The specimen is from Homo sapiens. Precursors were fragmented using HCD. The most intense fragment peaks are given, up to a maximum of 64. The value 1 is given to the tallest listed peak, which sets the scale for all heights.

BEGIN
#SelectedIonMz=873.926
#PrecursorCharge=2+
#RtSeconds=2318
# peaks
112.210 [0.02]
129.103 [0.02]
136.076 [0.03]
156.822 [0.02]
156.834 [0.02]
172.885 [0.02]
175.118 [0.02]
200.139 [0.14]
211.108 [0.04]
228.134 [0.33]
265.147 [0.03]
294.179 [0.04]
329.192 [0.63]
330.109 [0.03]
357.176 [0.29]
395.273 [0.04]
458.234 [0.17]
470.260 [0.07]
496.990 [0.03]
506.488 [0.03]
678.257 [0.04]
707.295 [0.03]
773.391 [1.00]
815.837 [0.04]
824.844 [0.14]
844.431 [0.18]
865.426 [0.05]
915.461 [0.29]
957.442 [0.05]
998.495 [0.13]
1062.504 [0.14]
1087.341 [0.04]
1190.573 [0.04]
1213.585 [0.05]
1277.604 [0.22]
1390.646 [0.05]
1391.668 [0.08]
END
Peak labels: 175.12 (y(1)), 329.19 (y(3)), 458.23 (y(4)), 773.39 (y(7)), 844.43 (y(8)), 915.46 (y(9)), 1062.50 (y(10)), 1190.57 (y(11)), 1277.60 (y(12)), 228.13 (b(2)), 357.18 (b(3)), 470.26 (b(4)), 211.11 (b(2)-NH3), 957.44 (b(9)-NH3), 200.14 (a(2))
Likeliest peptide: NLELSQM(+15.99)AAPAFEPGR (0.99)
Mods: oxidation on M7 | Elemental formula: C75H119N21O25S | Bond coverage: 11 of 15 | Order not fixed by the main ion series: N1-L2, P10-F12, P14-G15